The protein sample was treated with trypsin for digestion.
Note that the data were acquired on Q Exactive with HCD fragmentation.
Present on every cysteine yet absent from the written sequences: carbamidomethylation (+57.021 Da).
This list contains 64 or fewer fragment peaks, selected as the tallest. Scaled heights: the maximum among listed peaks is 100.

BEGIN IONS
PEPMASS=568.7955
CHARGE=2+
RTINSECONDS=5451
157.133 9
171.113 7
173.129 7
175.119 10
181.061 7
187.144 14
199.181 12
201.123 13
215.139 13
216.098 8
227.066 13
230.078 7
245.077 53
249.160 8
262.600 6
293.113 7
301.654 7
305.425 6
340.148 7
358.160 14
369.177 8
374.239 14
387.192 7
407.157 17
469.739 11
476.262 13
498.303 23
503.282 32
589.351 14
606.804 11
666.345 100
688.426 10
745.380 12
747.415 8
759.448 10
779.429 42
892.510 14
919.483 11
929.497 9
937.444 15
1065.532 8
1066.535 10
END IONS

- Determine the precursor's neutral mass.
  1135.576 Da. Working: subtract the proton mass 1.00728 from the m/z, then multiply by 2.

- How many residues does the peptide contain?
  It has 9 residues.

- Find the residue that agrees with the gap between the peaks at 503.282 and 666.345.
  The observed gap, 163.063, agrees with the residue mass of tyrosine (Y), 163.063.

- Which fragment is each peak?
  374.239 (y3) | 503.282 (y4) | 666.345 (y5) | 779.429 (y6) | 892.510 (y7) | 245.077 (b2) | 358.160 (b3) | 227.066 (b2-H2O) | 340.148 (b3-H2O) | 293.113 (internal YE) | 407.157 (internal YEN)

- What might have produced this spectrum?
  EDLLYENLK
Posterior probability: 99%

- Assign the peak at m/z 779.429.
  You are looking at y6 at m/z 779.429, which corresponds to the last 6 residues (LYENLK), charge 1+.

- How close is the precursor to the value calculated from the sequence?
  Theoretical m/z = 568.7953, thus error = +0.3 ppm.

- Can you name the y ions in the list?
  y3, y4, y5, y6 and y7.